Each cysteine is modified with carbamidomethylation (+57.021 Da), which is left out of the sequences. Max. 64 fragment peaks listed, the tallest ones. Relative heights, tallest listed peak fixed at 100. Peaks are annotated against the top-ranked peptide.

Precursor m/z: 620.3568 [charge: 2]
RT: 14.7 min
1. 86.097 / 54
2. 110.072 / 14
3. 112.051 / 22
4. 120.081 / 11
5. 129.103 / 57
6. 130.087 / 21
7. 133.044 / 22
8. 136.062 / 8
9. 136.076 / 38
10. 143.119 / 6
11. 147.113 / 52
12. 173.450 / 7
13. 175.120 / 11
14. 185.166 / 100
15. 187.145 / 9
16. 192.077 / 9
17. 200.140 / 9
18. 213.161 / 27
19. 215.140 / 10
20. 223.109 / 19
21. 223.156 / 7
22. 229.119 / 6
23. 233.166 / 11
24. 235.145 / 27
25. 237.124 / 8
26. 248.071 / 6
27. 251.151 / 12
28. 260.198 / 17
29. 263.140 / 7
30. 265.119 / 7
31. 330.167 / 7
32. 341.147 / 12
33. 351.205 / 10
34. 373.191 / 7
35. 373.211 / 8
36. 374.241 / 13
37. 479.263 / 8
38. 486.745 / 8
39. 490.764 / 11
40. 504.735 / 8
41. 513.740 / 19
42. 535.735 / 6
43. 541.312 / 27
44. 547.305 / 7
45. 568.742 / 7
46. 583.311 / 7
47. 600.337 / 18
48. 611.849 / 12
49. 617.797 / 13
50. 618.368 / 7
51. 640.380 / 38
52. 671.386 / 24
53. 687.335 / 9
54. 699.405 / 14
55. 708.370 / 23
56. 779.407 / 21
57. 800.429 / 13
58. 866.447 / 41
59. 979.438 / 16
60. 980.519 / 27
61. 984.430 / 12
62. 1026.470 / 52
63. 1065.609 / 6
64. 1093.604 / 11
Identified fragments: 147.113 y(1) +K, 260.198 y(2) +L, 374.241 y(3) +N, 600.337 y(5) +PE, 699.405 y(6) +V, 213.161 b(2) +IV, 541.312 b(5) +RGD, 640.380 b(6) +V, 980.519 b(9) +PEN, 490.764 b(9)(2+), 1093.604 b(10) +L, 547.305 b(10)(2+), 129.103 y(1)-H2O, 130.087 y(1)-NH3, 583.311 y(5)-NH3, 185.166 a(2), 1065.609 a(10), 611.849 prec-NH3(2+), 341.147 internal-PEN, 86.097 imm(L/I)
ID: IVRGDVPENLK (prob. 99%)
Modified residues: none | Formula: C54H94N16O17 | Precursor mass error: +0.6 ppm | Matched intensity: 47% | Bond coverage: 6 of 10 | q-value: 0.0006

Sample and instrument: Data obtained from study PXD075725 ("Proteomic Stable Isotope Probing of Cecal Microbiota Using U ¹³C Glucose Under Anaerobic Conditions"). The sample: organism: mouse cecal microbiota; treatment: 100% U-13C glucose labelling; medium: deoxygenated M9 medium with 0.3 g/L sodium thioglycolate; setting: anaerobic incubation. Enzymatic digestion was performed using trypsin. Fragment spectra were generated by HCD and measured on Orbitrap Fusion Lumos.